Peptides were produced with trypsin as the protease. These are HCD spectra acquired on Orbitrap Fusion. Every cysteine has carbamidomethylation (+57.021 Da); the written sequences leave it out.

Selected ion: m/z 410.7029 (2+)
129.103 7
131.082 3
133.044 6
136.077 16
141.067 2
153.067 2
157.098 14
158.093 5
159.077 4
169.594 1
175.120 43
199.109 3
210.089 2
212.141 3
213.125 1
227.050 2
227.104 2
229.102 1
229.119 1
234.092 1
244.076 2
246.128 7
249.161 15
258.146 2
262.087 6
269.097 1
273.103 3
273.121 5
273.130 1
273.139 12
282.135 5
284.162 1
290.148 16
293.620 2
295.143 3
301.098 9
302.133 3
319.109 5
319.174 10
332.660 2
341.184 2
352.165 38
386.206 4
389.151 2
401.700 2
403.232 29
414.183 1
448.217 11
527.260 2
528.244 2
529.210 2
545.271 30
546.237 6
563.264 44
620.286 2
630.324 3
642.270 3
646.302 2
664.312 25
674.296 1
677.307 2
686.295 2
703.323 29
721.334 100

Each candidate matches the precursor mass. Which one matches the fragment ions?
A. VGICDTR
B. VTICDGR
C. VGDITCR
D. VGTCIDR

D. In terms of matched b and y ions, the counts are 5 for A, 3 for B, 5 for C and 10 for D.

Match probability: 99%
Peak assignments: 129.103 a2 | 131.082 internal GT-CO | 133.044 immonium C(cam) | 141.067 internal GT-H2O | 157.098 b2 | 158.093 y1-NH3 | 159.077 internal GT | 175.120 y1 | 229.119 internal ID | 234.092 internal TC-CO | 244.076 internal TC-H2O | 258.146 b3 | 262.087 internal TC | 273.121 y2-NH3 | 273.130 y4-H2O 2+ | 282.135 y4 2+ | 290.148 y2 | 301.098 internal GTC-H2O | 319.109 internal GTC | 332.660 y5 2+ | 352.165 y6-H2O 2+ | 386.206 y3-NH3 | 389.151 internal CID | 401.700 parent-H2O 2+ | 403.232 y3 | 546.237 y4-NH3 | 563.264 y4 | 646.302 y5-H2O | 664.312 y5 | 703.323 y6-H2O | 721.334 y6